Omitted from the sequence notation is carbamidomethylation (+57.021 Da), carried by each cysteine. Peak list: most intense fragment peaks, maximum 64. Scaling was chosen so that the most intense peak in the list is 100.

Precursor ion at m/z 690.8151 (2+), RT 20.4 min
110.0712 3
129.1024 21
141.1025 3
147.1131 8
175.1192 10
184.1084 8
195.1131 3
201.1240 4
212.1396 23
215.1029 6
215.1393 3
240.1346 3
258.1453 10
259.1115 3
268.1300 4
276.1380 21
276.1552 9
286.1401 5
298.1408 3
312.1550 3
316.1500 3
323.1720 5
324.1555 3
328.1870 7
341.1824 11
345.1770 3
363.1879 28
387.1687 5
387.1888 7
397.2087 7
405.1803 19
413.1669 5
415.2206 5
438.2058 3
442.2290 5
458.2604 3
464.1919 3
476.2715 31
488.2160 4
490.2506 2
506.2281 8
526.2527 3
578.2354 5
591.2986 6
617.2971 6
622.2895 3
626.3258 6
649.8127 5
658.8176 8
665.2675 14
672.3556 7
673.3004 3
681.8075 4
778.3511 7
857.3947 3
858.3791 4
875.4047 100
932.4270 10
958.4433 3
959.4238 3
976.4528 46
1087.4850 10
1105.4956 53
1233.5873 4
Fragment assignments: 175.1192 [y1], 201.1240 [int LS], 212.1396 [b2-CH4SO], 240.1346 [int KE-H2O], 258.1453 [int KE], 259.1115 [b2-NH3], 276.1380 [b2], 341.1824 [b3-CH4SO], 387.1687 [b3-H2O], 405.1803 [b3], 438.2058 [y7 2+], 442.2290 [b4-CH4SO], 464.1919 [y3], 488.2160 [b4-H2O], 506.2281 [b4], 578.2354 [y4], 617.2971 [y10 2+], 658.8176 [precursor-CH4SO 2+], 665.2675 [y5], 681.8075 [precursor-H2O 2+], 778.3511 [y6], 857.3947 [y7-H2O], 858.3791 [y7-NH3], 875.4047 [y7], 958.4433 [y8-H2O], 959.4238 [y8-NH3], 976.4528 [y8], 1087.4850 [y9-H2O], 1105.4956 [y9], 1233.5873 [y10]
Rank 1: M[+15.9949]KETPLSNCER - very strong
Calculated monoisotopic mass: 1379.6173 Da | Precursor error: -1.2 ppm | Backbone bonds with an ion: 9 of 10 | Precursor neutral mass: 1379.616 Da

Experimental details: Sample source (organism): Homo sapiens. Recorded for this sample: clinical group: histologically normal; time: adult; material: natural killer cells; extract: SDS-PAGE gel protein fractionation; method: gel fractionation, LTQ Orbitrap Elite; fraction: 12. Digest: trypsin. Note that fragmentation was by HCD.